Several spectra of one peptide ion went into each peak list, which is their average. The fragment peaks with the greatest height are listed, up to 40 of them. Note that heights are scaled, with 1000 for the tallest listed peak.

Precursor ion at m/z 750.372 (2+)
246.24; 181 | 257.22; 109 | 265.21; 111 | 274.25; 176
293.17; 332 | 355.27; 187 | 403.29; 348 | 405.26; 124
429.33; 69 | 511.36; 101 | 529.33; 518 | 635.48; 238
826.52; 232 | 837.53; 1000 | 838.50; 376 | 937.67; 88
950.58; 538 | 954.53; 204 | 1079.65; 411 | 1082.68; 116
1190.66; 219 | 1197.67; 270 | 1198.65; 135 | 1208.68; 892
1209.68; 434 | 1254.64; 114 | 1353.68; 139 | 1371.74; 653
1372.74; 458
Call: KYEELYQQN[+0.9840]GVK (98%)
Modified residues: deamidation on N9
Formula: C67H102N16O23
Calculated monoisotopic mass: 1498.7304 Da
Intensity explained: 87%
Backbone bonds with an ion: 11 of 11
Residues whose order the peaks leave open: none
Peak identities: 837.53 [y7], 1208.68 [y10], 1371.74 [y11], 950.58 [y8], 529.33 [y5-NH3], 1372.74 [y11 isotope], 1209.68 [y10 isotope], 1079.65 [y9], 838.50 [y7 isotope], 403.29 [b3-H2O], 1197.67 [b9], 635.48 [a5], 826.52 [b6], 1190.66 [y10-H2O], 954.53 [b7], 246.24 [y2], 274.25 [b2-H2O], 1353.68 [b11], 1198.65 [b9 isotope], 1082.68 [b8], 1254.64 [b10]

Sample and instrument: The sample under study is from Zea mays. Fragmentation technique: HCD. Expect fragment mass errors of up to 0.5 m/z.